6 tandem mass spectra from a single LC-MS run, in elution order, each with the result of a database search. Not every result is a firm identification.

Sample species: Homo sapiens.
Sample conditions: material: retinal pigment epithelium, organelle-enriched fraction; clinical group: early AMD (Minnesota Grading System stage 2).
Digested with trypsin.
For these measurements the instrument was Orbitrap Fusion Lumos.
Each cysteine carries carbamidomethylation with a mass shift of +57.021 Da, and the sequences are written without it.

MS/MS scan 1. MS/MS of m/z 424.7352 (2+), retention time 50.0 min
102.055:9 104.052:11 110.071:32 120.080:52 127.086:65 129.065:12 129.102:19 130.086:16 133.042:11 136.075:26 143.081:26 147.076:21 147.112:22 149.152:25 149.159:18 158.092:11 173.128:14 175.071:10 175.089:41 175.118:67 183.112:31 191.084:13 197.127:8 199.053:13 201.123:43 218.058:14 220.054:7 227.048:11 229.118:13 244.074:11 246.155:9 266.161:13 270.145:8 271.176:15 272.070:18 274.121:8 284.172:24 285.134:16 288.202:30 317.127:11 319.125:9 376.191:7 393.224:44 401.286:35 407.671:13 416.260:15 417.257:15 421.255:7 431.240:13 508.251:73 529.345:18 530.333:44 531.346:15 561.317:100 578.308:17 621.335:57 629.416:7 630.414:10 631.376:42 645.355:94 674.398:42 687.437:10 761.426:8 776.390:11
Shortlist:
* SSICLLR (0.98)
Neutral mass: 847.456 Da
Ion assignments: 175.12 is y1, 288.20 is y2, 401.29 is y3, 561.32 is y4, 674.40 is y5, 761.43 is y6, 175.07 is b2, 158.09 is y1-NH3, 271.18 is y2-NH3, 270.15 is b3-H2O, 147.08 is a2, 133.04 is immonium C(cam)

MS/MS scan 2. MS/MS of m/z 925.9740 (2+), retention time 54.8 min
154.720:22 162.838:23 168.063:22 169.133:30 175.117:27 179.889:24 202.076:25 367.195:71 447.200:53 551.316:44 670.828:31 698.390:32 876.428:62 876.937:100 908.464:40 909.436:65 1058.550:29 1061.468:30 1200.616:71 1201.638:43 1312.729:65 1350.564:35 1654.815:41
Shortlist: no confident match
Neutral mass: 1849.933 Da

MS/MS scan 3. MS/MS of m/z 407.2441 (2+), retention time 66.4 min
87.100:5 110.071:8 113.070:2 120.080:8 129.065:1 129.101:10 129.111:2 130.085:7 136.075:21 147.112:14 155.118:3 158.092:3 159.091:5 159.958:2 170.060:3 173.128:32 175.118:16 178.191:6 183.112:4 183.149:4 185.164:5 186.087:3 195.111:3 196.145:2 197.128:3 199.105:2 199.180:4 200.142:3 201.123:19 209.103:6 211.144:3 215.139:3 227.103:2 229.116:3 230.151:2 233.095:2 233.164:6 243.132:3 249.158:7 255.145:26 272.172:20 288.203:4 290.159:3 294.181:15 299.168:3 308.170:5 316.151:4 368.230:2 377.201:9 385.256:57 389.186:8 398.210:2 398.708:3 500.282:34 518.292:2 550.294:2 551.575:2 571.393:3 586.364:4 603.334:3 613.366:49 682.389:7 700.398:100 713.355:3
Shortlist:
* LSLPLDR (0.65)
Neutral mass: 812.474 Da
Ion assignments: 175.12 is y1, 500.28 is y4, 613.37 is y5, 700.40 is y6, 201.12 is b2, 158.09 is y1-NH3, 682.39 is y6-H2O, 183.11 is b2-H2O, 173.13 is a2, 183.15 is internal LP-CO, 211.14 is internal LP, 229.12 is internal LD

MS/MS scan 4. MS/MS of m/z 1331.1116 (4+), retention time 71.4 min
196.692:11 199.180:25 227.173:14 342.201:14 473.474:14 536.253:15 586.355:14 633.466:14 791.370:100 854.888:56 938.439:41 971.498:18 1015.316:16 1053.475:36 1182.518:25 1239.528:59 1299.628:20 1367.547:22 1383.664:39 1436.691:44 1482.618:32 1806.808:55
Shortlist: no confident match
Neutral mass: 5320.417 Da

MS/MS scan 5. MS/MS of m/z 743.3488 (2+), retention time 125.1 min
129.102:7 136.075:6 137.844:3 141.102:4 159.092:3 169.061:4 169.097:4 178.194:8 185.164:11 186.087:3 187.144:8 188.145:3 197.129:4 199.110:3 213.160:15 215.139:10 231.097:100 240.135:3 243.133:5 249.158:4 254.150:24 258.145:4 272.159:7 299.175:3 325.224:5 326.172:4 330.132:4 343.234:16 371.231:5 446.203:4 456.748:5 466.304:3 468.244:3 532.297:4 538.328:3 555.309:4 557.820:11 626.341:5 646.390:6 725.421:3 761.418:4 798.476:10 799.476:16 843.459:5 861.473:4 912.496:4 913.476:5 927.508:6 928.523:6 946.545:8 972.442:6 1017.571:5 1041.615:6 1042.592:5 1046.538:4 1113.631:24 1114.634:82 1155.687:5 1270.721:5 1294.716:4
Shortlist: unknown
Neutral mass: 1484.683 Da

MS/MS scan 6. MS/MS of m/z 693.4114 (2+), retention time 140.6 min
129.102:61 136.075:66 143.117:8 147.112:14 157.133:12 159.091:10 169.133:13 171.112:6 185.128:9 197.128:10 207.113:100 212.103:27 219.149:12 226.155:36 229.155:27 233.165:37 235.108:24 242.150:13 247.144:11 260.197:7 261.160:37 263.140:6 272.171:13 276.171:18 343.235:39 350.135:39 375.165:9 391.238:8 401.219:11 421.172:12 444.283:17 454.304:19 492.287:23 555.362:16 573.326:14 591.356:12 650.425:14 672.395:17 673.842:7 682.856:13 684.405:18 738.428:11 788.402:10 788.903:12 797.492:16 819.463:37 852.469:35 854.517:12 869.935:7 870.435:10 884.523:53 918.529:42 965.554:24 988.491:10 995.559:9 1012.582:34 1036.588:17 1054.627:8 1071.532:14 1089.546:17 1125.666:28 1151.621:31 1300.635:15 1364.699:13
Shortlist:
* LFIQSLEGLLPR (0.98)
Neutral mass: 1384.808 Da
Ion assignments: 272.17 is y2, 555.36 is y5, 684.41 is y6, 797.49 is y7, 884.52 is y8, 1012.58 is y9, 1125.67 is y10, 261.16 is b2, 995.56 is y9-NH3, 233.17 is a2
Likely interfering peptide: FKPSYVHSFGLTPNYIVFVETPVK, charge 4, m/z 693.12; its peaks: 147.11 is y1, 276.17 is b2, 343.24 is y3, 444.28 is y4, 573.33 is y5, 672.40 is y6, 819.46 is y7, 918.53 is y8, 1364.70 is b12